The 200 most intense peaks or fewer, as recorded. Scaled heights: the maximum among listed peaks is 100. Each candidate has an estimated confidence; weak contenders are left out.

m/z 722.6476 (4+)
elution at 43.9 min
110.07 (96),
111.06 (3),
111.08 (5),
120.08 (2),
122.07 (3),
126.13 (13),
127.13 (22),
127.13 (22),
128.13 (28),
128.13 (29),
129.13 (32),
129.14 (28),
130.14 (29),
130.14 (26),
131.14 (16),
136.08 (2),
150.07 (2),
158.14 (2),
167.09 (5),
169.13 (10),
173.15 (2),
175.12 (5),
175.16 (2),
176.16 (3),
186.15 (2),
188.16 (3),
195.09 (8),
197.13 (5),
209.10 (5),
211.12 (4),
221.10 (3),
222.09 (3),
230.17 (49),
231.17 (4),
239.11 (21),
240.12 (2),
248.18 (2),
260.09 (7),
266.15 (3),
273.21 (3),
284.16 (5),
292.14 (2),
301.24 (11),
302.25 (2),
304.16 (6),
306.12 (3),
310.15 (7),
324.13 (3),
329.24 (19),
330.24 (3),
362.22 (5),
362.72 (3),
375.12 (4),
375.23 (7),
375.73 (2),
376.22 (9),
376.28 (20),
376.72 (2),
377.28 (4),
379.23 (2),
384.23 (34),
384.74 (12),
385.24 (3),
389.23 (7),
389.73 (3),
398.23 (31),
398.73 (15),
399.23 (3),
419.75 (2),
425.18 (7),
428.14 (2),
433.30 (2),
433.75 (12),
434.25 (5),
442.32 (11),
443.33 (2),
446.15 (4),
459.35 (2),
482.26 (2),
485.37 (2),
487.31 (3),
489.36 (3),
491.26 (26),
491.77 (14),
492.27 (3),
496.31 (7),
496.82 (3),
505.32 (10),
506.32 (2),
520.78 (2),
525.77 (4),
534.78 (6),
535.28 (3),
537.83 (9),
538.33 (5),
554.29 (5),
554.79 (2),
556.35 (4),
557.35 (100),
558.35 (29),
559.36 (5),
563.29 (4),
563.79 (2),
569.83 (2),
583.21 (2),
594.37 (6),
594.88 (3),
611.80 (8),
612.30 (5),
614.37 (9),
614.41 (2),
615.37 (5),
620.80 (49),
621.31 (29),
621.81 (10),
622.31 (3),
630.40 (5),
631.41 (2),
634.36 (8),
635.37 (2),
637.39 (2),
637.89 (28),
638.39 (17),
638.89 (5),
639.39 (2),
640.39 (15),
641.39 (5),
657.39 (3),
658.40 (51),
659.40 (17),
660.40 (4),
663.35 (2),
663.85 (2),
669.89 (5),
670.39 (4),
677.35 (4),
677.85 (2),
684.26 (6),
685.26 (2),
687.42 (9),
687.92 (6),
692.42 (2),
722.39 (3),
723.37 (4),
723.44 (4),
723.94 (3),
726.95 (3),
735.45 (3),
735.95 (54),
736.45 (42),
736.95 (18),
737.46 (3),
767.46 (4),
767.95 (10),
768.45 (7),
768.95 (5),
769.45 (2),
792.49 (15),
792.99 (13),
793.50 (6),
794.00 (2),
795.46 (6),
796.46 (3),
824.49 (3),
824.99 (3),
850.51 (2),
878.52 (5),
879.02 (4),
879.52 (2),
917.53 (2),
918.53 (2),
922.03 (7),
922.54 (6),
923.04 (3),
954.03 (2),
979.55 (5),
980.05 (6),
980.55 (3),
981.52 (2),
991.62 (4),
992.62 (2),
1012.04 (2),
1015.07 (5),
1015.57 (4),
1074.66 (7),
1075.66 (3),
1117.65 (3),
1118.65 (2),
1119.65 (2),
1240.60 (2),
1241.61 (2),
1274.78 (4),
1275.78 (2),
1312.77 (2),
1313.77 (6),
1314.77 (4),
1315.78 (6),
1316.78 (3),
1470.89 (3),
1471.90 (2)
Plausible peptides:
#1 [+229.1629]-VLDTHADSGDLPVSLM[+15.9949]K[+229.1629]EEK[+229.1629], 0.99
PTMs: a TMT 6/10/11-plex tag on the N-terminus, oxidation on M16, a TMT 6/10/11-plex tag on K17 and a TMT 6/10/11-plex tag on K20 | Elemental formula: C117[13C]12H214N27[15N]3O41S | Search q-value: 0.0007 | Source protein: Microtubule-associated protein (Map4, A0A0G2JFH2) | Protein positions: 909-928 | Organism: Mus musculus | Neutral mass: 2886.561 Da
Fragment assignments:
* 110.07 = imm H
* 111.08 = imm H 13C
* 126.13 = reporter ion
* 127.13 = reporter ion
* 127.13 = reporter ion
* 128.13 = reporter ion
* 128.13 = reporter ion
* 129.13 = reporter ion
* 129.14 = reporter ion
* 130.14 = reporter ion
* 130.14 = reporter ion
* 131.14 = reporter ion
* 169.13 = int(PV-CO)
* 197.13 = int(PV)
* 209.10 = int(HA)
* 211.12 = int(TH-CO)
* 221.10 = int(TH-H2O)
* 230.17 = whole tag
* 231.17 = whole tag 13C
* 239.11 = int(TH)
* 240.12 = int(TH) 13C
* 260.09 = int(DSG)
* 266.15 = int(PVS-H2O)
* 284.16 = int(PVS)
* 292.14 = int(THA-H2O)
* 301.24 = a1
* 302.25 = a1 13C
* 310.15 = int(THA)
* 324.13 = int(HAD)
* 329.24 = b1
* 330.24 = b1 13C
* 375.12 = int(DSGD)
* 376.28 = y1
* 377.28 = y1 13C
* 389.23 = b5-H2O^2+
* 389.73 = b5-H2O^2+ 13C
* 398.23 = b5^2+
* 398.73 = b5^2+ 13C
* 399.23 = b5^2+ 13C2
* 425.18 = int(DTHA)
* 433.75 = b6^2+
* 434.25 = b6^2+ 13C
* 442.32 = b2
* 443.33 = b2 13C
* 482.26 = b7-H2O^2+
* 487.31 = y2-H2O
* 491.26 = b7^2+
* 491.77 = b7^2+ 13C
* 492.27 = b7^2+ 13C2
* 496.31 = y4^2+
* 496.82 = y4^2+ 13C
* 505.32 = y2
* 506.32 = y2 13C
* 525.77 = b8-H2O^2+
* 534.78 = b8^2+
* 535.28 = b8^2+ 13C
* 537.83 = y5-CH4SO^2+
* 538.33 = y5-CH4SO^2+ 13C
* 554.29 = b9-H2O^2+
* 554.79 = b9-H2O^2+ 13C
* 557.35 = b3
* 558.35 = b3 13C
* 559.36 = b3 13C2
* 563.29 = b9^2+
* 563.79 = b9^2+ 13C
* 569.83 = y5^2+
* 611.80 = b10-H2O^2+
* 612.30 = b10-H2O^2+ 13C
* 620.80 = b10^2+
* 621.31 = b10^2+ 13C
* 621.81 = b10^2+ 13C2
* 622.31 = b10^2+ 13C3
* 630.40 = a4
* 631.41 = a4 13C
* 634.36 = y3
* 635.37 = y3 13C
* 637.89 = y7-CH4SO^2+
* 638.39 = y7-CH4SO^2+ 13C
* 638.89 = y7-CH4SO^2+ 13C2
* 639.39 = y7-CH4SO^2+ 13C3
* 640.39 = b4-H2O
* 641.39 = b4-H2O 13C
* 658.40 = b4
* 659.40 = b4 13C
* 660.40 = b4 13C2
* 669.89 = y7^2+
* 670.39 = y7^2+ 13C
* 677.35 = b11^2+
* 677.85 = b11^2+ 13C
* 735.95 = y9-CH4SO^2+
* 736.45 = y9-CH4SO^2+ 13C
* 736.95 = y9-CH4SO^2+ 13C2
* 737.46 = y9-CH4SO^2+ 13C3
* 767.46 = a5
* 767.95 = y9^2+
* 768.45 = y9^2+ 13C
* 768.95 = y9^2+ 13C2
* 769.45 = y9^2+ 13C3
* 792.49 = y10-CH4SO^2+
* 792.99 = y10-CH4SO^2+ 13C
* 793.50 = y10-CH4SO^2+ 13C2
* 794.00 = y10-CH4SO^2+ 13C3
* 795.46 = b5
* 796.46 = b5 13C
* 824.49 = y10^2+
* 824.99 = y10^2+ 13C
* 922.03 = y13-CH4SO^2+
* 922.54 = y13-CH4SO^2+ 13C
* 923.04 = y13-CH4SO^2+ 13C2
* 954.03 = y13^2+
* 981.52 = b7
* 991.62 = y4
* 992.62 = y4 13C
* 1074.66 = y5-CH4SO
* 1075.66 = y5-CH4SO 13C
* 1240.60 = b10
* 1241.61 = b10 13C
* 1274.78 = y7-CH4SO
* 1275.78 = y7-CH4SO 13C
* 1470.89 = y9-CH4SO
* 1471.90 = y9-CH4SO 13C

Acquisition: Material from Mus musculus was analysed. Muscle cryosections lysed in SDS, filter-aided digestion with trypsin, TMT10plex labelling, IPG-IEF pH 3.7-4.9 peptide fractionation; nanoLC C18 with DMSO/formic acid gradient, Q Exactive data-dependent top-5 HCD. Protease used: trypsin. Measured on Q Exactive (HCD).